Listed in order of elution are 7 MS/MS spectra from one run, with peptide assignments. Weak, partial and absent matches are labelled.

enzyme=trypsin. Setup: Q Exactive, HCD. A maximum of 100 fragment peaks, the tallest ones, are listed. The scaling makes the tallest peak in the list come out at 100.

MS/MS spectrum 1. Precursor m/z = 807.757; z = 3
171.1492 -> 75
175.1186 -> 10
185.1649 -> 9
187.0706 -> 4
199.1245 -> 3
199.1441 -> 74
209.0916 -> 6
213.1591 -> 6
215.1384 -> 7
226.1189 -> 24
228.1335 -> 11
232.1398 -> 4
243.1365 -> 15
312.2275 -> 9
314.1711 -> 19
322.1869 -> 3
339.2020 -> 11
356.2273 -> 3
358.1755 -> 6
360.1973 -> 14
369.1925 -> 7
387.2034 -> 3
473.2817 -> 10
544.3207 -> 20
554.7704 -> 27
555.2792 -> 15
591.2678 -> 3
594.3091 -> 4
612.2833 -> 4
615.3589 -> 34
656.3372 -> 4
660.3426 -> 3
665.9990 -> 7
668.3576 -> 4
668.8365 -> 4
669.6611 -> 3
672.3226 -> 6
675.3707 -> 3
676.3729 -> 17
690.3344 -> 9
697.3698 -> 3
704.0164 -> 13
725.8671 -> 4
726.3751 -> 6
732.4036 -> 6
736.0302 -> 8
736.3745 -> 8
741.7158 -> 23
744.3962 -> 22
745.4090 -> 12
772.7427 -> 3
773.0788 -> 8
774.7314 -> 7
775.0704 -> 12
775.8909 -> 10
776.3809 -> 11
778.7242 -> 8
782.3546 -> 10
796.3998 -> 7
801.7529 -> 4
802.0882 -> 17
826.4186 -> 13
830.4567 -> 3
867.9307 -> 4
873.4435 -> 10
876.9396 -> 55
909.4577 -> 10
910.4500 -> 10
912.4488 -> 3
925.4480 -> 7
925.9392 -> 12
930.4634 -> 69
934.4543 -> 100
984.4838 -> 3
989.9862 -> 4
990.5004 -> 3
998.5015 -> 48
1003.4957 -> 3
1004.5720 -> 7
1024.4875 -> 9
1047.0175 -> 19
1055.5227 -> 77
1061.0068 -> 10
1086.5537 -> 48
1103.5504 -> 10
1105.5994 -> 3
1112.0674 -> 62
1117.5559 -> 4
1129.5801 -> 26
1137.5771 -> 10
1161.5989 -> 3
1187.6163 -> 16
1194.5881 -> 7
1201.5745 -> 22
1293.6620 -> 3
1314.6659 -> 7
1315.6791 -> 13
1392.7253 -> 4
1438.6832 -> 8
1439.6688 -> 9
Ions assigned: 175.1186: y1 | 232.1398: y2 | 360.1973: y3 | 473.2817: y4 | 544.3207: y5 | 615.3589: y6 | 744.3962: y7 | 873.4435: y8 | 930.4634: y9 | 1086.5537: y11 | 612.2833: y12^2 | 775.8909: y15^2 | 826.4186: y16^2 | 876.9396: y17^2 | 934.4543: y18^2 | 998.5015: y19^2 | 1055.5227: y20^2 | 704.0164: y20^3 | 1112.0674: y21^2 | 741.7158: y21^3 | 1161.5989: y22^2 | 774.7314: y22^3 | 199.1441: b2 | 312.2275: b3 | 668.3576: b12^2 | 1392.7253: b13 | 912.4488: y9-H2O | 867.9307: y17-H2O^2 | 925.4480: y18-H2O^2 | 925.9392: y18-NH3^2 | 989.9862: y19-NH3^2 | 1047.0175: y20-NH3^2 | 1103.5504: y21-NH3^2 | 171.1492: a2 | 801.7529: parent-H2O^3 | 802.0882: parent-NH3^3 | 185.1649: internal VI-CO | 187.0706: internal GE | 213.1591: internal VI | 215.1384: internal TI | 228.1335: internal IN | 356.2273: internal INK | 775.0704: y22^3 isotope
Candidate peptides:
1. VVINKDTTTIIDGVGEEAAIQGR with a sodium ion in place of a proton (+21.982 Da); the site is not settled (prob. 0.90)

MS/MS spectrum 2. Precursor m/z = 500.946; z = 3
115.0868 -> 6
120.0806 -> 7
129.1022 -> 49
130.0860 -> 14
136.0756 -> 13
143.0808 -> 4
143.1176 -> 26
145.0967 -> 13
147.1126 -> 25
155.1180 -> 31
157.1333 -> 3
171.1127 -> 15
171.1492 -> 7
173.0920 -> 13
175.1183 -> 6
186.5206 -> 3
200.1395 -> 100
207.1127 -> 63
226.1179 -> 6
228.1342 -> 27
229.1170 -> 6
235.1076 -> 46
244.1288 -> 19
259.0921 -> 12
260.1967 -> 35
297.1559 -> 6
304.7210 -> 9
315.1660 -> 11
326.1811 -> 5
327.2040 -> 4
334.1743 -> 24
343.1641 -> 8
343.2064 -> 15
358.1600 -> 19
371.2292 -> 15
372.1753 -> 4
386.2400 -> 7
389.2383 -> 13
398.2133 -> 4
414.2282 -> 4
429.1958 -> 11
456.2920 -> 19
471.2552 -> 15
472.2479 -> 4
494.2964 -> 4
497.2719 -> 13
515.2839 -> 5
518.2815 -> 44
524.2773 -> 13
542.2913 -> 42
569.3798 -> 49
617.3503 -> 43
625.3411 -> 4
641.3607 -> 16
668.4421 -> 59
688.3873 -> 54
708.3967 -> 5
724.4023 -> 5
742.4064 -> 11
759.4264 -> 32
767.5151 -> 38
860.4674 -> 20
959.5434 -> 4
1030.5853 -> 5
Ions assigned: 147.1126: y1 | 260.1967: y2 | 389.2383: y3 | 518.2815: y4 | 617.3503: y5 | 688.3873: y6 | 759.4264: y7 | 860.4674: y8 | 959.5434: y9 | 1030.5853: y10 | 228.1342: b2 | 343.1641: b3 | 471.2552: b4 | 542.2913: b5 | 641.3607: b6 | 742.4064: b7 | 129.1022: y1-H2O | 130.0860: y1-NH3 | 371.2292: y3-H2O | 524.2773: b5-H2O | 724.4023: b7-H2O | 200.1395: a2 | 315.1660: a3 | 115.0868: internal AA-CO | 143.0808: internal AA | 143.1176: internal AV-CO | 145.0967: internal TA-CO | 171.1127: internal AV | 173.0920: internal TA | 229.1170: internal ID | 244.1288: internal DK | 259.0921: internal EE | 358.1600: internal VEE | 372.1753: internal EEL | 429.1958: internal AVEE
Candidate peptides:
1. [Carbamidomethyl]-GIDKAVTAAVEELK (prob. 0.70)

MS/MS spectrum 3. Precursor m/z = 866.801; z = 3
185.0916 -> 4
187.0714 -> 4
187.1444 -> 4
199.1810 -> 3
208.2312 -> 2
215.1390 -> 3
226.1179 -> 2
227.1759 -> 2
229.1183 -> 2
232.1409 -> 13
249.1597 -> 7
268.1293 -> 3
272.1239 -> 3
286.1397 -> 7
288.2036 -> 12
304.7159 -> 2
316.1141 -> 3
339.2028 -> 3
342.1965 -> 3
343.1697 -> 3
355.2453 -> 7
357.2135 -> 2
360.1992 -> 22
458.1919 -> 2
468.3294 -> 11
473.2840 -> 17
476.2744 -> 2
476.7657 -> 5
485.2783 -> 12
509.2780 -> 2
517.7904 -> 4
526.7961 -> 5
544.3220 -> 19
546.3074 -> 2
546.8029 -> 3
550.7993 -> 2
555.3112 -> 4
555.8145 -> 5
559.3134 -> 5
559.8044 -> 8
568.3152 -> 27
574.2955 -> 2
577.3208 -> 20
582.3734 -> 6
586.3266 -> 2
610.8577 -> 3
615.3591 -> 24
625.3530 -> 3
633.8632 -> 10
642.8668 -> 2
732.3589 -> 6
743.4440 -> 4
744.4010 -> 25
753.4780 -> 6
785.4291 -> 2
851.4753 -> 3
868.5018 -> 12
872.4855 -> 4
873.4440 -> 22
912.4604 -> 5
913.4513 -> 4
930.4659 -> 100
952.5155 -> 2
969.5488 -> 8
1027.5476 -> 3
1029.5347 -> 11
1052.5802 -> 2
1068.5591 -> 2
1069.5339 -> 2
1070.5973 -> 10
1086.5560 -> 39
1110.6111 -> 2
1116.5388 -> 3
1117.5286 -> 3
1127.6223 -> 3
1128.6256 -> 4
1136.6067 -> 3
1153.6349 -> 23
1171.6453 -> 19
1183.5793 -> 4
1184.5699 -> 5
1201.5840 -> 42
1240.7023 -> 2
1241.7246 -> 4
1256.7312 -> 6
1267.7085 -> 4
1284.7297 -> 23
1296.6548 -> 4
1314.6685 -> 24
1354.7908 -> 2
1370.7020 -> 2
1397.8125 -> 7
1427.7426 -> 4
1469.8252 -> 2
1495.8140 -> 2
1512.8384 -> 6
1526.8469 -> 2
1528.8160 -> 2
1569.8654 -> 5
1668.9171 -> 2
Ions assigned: 232.1409: y2 | 360.1992: y3 | 473.2840: y4 | 544.3220: y5 | 615.3591: y6 | 744.4010: y7 | 873.4440: y8 | 930.4659: y9 | 1029.5347: y10 | 1086.5560: y11 | 1201.5840: y12 | 1314.6685: y13 | 1427.7426: y14 | 355.2453: b3 | 468.3294: b4 | 582.3734: b5 | 753.4780: b6 | 868.5018: b7 | 969.5488: b8 | 485.2783: b8^2 | 1070.5973: b9 | 1171.6453: b10 | 586.3266: b10^2 | 1284.7297: b11 | 642.8668: b11^2 | 1397.8125: b12 | 1512.8384: b13 | 1569.8654: b14 | 785.4291: b14^2 | 1668.9171: b15 | 343.1697: y3-NH3 | 912.4604: y9-H2O | 1069.5339: y11-NH3 | 1183.5793: y12-H2O | 1296.6548: y13-H2O | 851.4753: b7-NH3 | 952.5155: b8-NH3 | 476.2744: b8-H2O^2 | 476.7657: b8-NH3^2 | 1052.5802: b9-H2O | 526.7961: b9-H2O^2 | 1153.6349: b10-H2O | 577.3208: b10-H2O^2 | 1267.7085: b11-NH3 | 633.8632: b11-H2O^2 | 1495.8140: b13-NH3 | 1256.7312: a11 | 187.0714: internal GE | 187.1444: internal TI-CO | 199.1810: internal II-CO | 215.1390: internal TI | 227.1759: internal II | 229.1183: internal ID | 272.1239: internal DGV | 286.1397: internal IDG | 316.1141: internal GEE
Candidate peptides:
1. RVVINK[Carbamyl]DTTTIIDGVGEEAAIQGR (prob. 0.90)
Residues the ladder does not order: R1-V3, G23-R24

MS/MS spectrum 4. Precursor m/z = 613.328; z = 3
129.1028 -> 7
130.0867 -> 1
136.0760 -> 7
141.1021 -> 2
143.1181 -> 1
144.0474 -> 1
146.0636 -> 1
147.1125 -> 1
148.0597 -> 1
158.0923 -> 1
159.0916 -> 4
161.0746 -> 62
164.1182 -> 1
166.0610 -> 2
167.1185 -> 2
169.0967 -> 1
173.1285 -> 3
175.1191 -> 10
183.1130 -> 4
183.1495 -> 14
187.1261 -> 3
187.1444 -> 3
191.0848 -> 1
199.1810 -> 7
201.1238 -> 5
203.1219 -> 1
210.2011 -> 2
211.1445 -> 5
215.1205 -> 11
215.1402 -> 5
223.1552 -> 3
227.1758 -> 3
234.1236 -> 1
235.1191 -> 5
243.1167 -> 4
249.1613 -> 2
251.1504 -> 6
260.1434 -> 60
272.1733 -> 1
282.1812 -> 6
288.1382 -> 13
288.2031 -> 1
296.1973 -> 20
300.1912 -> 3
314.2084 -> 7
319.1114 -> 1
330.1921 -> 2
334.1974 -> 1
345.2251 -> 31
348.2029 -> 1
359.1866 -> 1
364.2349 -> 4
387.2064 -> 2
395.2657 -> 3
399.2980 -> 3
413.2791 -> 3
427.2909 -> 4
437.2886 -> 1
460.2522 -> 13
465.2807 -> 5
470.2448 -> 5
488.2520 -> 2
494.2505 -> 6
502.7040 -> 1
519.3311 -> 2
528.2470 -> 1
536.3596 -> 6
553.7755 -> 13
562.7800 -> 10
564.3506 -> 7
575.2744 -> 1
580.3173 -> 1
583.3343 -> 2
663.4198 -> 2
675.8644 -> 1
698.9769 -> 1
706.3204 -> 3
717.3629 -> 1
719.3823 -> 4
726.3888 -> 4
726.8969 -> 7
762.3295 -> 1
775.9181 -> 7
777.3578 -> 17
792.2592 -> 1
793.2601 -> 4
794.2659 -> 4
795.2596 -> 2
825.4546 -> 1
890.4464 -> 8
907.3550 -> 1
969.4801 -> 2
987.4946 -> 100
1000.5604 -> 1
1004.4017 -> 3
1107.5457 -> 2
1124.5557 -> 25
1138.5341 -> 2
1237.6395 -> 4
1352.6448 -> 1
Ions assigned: 175.1191: y1 | 288.2031: y2 | 345.2251: y3 | 460.2522: y4 | 575.2744: y5 | 706.3204: y6 | 777.3578: y7 | 890.4464: y8 | 987.4946: y9 | 494.2505: y9^2 | 1124.5557: y10 | 562.7800: y10^2 | 1237.6395: y11 | 675.8644: y12^2 | 726.3888: y13^2 | 775.9181: y14^2 | 825.4546: y15^2 | 288.1382: b2 | 387.2064: b3 | 488.2520: b4 | 158.0923: y1-NH3 | 969.4801: y9-H2O | 553.7755: y10-H2O^2 | 470.2448: b4-H2O | 161.0746: a1 | 260.1434: a2 | 173.1285: internal VT-CO | 183.1130: internal VT-H2O | 183.1495: internal PI-CO | 187.1444: internal TL-CO | 199.1810: internal LI-CO | 201.1238: internal VT | 211.1445: internal PI | 215.1402: internal TL | 223.1552: internal IH-CO | 227.1758: internal LI | 235.1191: internal HP | 251.1504: internal IH | 282.1812: internal PIA | 296.1973: internal VTL-H2O | 300.1912: internal VVT | 314.2084: internal VTL | 348.2029: internal IHP | 364.2349: internal LIH | 413.2791: internal VVTL | 427.2909: internal VTLI | 465.2807: internal TLIH | 528.2470: internal PIAMD | 726.8969: y13^2 isotope
Candidate peptides:
1. [Carbamidomethyl]-MVVTLIHPIAMDDGLR (prob. 0.85)
Residues the ladder does not order: none

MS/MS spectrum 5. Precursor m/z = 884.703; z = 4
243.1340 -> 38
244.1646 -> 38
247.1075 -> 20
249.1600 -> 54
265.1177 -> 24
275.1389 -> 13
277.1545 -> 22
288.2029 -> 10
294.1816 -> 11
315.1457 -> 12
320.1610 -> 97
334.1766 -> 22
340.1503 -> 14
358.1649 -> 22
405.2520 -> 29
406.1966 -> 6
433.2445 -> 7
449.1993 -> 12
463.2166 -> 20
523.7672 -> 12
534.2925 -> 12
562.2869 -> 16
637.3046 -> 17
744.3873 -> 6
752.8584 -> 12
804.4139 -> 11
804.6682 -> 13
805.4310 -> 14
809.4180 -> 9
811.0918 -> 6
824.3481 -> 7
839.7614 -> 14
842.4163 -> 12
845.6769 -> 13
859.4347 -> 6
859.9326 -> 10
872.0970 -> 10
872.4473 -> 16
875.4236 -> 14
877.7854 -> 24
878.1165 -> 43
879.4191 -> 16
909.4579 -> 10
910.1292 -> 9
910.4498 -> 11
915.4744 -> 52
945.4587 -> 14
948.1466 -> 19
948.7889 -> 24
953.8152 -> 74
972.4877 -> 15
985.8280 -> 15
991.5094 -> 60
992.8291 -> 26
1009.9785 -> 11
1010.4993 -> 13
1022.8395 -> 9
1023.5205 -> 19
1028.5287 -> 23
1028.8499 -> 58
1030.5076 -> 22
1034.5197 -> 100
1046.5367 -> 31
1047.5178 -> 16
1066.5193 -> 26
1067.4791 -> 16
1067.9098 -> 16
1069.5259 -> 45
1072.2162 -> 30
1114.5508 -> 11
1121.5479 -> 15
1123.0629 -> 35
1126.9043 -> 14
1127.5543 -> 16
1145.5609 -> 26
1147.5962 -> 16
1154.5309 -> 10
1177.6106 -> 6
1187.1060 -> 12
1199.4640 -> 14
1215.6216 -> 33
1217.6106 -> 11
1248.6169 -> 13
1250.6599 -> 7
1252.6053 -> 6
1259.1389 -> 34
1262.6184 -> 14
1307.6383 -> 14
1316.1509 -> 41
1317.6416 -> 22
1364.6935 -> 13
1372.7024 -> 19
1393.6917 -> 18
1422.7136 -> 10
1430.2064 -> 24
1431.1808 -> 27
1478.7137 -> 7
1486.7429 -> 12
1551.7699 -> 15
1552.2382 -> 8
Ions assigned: 294.1816: y2 | 637.3046: y10^2 | 945.4587: y15^2 | 1009.9785: y16^2 | 1066.5193: y17^2 | 1123.0629: y18^2 | 1187.1060: y19^2 | 1215.6216: y20^2 | 1259.1389: y21^2 | 839.7614: y21^3 | 1316.1509: y22^2 | 1372.7024: y23^2 | 915.4744: y23^3 | 1430.2064: y24^2 | 953.8152: y24^3 | 1486.7429: y25^2 | 991.5094: y25^3 | 1034.5197: y26^3 | 1072.2162: y27^3 | 804.4139: y27^4 | 859.4347: y29^4 | 320.1610: b3 | 433.2445: b4 | 562.2869: b5 | 277.1545: y2-NH3 | 1114.5508: y18-NH3^2 | 1307.6383: y22-NH3^2 | 405.2520: a4 | 534.2925: a5 | 243.1340: internal IE | 334.1766: internal GYI | 406.1966: internal YIE | 463.2166: internal GYIE | 804.6682: y27^4 isotope
Candidate peptides:
1. VGYIELDLNSGKILESFRPEERFPMMSTFK at M+2 (prob. 0.99)
Residues the ladder does not order: G2-Y3, S16-E20, E21-T28, F29-K30

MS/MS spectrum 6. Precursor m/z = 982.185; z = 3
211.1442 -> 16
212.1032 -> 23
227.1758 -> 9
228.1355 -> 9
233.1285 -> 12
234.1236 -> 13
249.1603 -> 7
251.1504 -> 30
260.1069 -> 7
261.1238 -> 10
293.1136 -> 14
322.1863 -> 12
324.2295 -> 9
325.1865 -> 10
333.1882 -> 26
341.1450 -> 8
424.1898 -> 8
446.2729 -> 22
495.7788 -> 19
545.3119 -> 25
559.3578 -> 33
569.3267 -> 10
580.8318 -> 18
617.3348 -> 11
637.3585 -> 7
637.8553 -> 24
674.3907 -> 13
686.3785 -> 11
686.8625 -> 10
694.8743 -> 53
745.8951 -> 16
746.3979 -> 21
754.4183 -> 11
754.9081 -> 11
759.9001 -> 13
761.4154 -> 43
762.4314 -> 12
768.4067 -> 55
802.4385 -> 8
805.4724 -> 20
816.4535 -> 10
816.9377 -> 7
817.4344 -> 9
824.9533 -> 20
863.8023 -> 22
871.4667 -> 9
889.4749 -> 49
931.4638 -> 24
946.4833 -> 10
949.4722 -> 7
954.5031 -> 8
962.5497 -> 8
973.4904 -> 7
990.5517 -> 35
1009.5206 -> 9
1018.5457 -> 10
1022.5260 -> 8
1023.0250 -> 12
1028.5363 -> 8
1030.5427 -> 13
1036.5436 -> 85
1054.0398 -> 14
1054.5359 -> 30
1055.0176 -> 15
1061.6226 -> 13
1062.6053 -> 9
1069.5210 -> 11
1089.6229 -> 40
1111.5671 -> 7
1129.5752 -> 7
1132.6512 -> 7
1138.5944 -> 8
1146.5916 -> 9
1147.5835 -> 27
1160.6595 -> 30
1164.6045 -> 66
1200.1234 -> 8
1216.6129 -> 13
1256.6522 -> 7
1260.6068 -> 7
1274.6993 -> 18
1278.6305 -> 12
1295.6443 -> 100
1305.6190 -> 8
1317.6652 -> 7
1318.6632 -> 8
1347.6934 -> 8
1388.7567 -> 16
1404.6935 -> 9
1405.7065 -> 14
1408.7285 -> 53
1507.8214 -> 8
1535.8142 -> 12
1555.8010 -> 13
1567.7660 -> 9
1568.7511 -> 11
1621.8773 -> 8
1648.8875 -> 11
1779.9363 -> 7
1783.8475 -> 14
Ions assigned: 333.1882: y3 | 446.2729: y4 | 559.3578: y5 | 674.3907: y6 | 761.4154: y7 | 889.4749: y8 | 1036.5436: y9 | 1164.6045: y10 | 1295.6443: y11 | 1408.7285: y12 | 1555.8010: y13 | 251.1504: b2 | 322.1863: b3 | 805.4724: b7 | 990.5517: b10 | 495.7788: b10^2 | 1089.6229: b11 | 545.3119: b11^2 | 1160.6595: b12 | 580.8318: b12^2 | 1274.6993: b13 | 637.8553: b13^2 | 1388.7567: b14 | 694.8743: b14^2 | 1535.8142: b15 | 768.4067: b15^2 | 1648.8875: b16 | 824.9533: b16^2 | 1779.9363: b17 | 954.5031: b18^2 | 871.4667: y8-H2O | 1018.5457: y9-H2O | 1146.5916: y10-H2O | 1147.5835: y10-NH3 | 1278.6305: y11-NH3 | 759.9001: b15-NH3^2 | 962.5497: a10 | 1061.6226: a11 | 1507.8214: a15 | 227.1758: internal IL | 228.1355: internal GAV | 260.1069: internal MQ
Candidate peptides:
1. LHALRVDGGAVANNFLMQFQSDILGTR at M+1 (prob. 0.99)
Residues the ladder does not order: L1-H2, L4-D7, G8-A10, G25-R27

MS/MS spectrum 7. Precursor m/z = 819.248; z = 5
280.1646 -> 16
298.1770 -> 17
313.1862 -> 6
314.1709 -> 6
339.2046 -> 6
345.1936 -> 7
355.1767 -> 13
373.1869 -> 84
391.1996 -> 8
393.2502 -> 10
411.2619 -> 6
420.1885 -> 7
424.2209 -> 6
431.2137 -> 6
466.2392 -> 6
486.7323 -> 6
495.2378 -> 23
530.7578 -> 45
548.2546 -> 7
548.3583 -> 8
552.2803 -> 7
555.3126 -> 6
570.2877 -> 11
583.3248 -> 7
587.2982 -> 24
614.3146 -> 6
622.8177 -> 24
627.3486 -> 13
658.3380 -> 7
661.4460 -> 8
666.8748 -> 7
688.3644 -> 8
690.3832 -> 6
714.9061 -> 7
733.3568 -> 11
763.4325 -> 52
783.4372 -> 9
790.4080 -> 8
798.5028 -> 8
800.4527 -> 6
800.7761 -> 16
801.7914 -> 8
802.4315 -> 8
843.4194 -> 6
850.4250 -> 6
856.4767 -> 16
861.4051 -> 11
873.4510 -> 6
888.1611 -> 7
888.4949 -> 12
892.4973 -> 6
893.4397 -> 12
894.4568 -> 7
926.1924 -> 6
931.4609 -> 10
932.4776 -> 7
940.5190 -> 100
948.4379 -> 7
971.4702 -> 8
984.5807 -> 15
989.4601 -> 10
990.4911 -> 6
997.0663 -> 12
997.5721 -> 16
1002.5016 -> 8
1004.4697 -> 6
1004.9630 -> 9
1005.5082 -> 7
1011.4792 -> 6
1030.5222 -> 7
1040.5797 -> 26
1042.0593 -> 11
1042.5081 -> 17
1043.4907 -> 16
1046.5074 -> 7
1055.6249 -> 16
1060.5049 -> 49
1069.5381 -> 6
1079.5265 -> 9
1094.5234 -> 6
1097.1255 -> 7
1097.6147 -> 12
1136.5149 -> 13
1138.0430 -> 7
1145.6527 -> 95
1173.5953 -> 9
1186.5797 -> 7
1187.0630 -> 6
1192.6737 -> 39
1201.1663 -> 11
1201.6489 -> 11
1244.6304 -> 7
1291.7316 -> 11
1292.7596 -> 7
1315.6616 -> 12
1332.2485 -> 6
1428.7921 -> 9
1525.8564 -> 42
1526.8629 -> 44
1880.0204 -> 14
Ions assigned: 548.3583: y4 | 661.4460: y5 | 798.5028: y6 | 984.5807: y7 | 1055.6249: y8 | 1192.6737: y9 | 1291.7316: y10 | 1428.7921: y11 | 714.9061: y11^2 | 1525.8564: y12 | 763.4325: y12^2 | 856.4767: y13^2 | 1880.0204: y15 | 940.5190: y15^2 | 627.3486: y15^3 | 997.0663: y16^2 | 1040.5797: y17^2 | 1097.1255: y18^2 | 1145.6527: y19^2 | 888.1611: y22^3 | 314.1709: b3 | 570.2877: b5 | 733.3568: b6 | 861.4051: b7 | 989.4601: b8 | 1060.5049: b9 | 1173.5953: b10 | 1244.6304: b11 | 1315.6616: b12 | 1201.1663: y20-NH3^2 | 424.2209: b4-H2O | 552.2803: b5-H2O | 971.4702: b8-H2O | 1042.5081: b9-H2O | 1043.4907: b9-NH3 | 280.1646: internal PLS-H2O | 298.1770: internal PLS | 313.1862: internal IAQ | 339.2046: internal QPL | 355.1767: internal PAW | 373.1869: internal PFQ | 411.2619: internal PLSL | 420.1885: internal QQY | 583.3248: internal PFQPL | 888.4949: y22^3 isotope | 997.5721: y16^2 isotope | 1526.8629: y12 isotope
Candidate peptides:
1. EIAQQYQQALAALPFQPLSLPAWPHVHAWHLFIIR at M+2 (prob. 0.98)
Residues the ladder does not order: E1-A3, P14-Q16, P21-A22, F32-R35